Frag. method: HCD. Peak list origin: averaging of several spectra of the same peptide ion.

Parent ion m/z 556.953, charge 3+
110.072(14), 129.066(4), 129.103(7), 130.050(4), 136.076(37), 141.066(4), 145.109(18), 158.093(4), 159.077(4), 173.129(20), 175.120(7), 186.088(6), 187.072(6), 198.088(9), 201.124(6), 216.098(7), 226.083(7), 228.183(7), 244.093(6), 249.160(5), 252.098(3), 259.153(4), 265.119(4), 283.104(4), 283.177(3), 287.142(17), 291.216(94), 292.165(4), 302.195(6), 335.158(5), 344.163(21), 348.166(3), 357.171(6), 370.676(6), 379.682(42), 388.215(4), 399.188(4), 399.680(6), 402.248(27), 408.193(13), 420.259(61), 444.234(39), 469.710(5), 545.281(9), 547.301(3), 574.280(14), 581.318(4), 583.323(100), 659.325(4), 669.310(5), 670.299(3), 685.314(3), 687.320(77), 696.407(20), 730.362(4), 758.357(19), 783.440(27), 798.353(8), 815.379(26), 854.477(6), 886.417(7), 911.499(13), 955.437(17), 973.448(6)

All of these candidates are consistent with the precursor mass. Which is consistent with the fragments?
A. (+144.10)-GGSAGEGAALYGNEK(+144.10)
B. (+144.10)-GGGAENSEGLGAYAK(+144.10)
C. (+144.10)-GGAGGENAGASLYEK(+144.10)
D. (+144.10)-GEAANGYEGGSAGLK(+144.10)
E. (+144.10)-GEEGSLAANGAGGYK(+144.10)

The answer is C. The b and y ion matches total 3 for A, 2 for B, 15 for C, 1 for D and 3 for E.

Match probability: 0.99
Marked peaks: internal GA = 129.066, Y immonium = 136.076, internal AS-H2O = 141.066, cleaved tag = 145.109, internal NA-CO = 158.093, internal AS = 159.077, internal SL-CO = 173.129, internal NA = 186.088, internal GE = 187.072, internal GAS-H2O = 198.088, internal SL = 201.124, internal GAS = 216.098, internal EN-H2O = 226.083, internal EN = 244.093, b2 = 259.153, y1 = 291.216, y3 2+ = 292.165, a3 = 302.195, y2-H2O = 402.248, y2 = 420.259, b5 = 444.234, y3 = 583.323, a7 = 659.325, b7-H2O = 669.310, b7-NH3 = 670.299, b7 = 687.320, y4 = 696.407, a8 = 730.362, b8 = 758.357, y5 = 783.440, b9-NH3 = 798.353, b9 = 815.379, y6 = 854.477, b10 = 886.417, y7 = 911.499, b11-H2O = 955.437, b11 = 973.448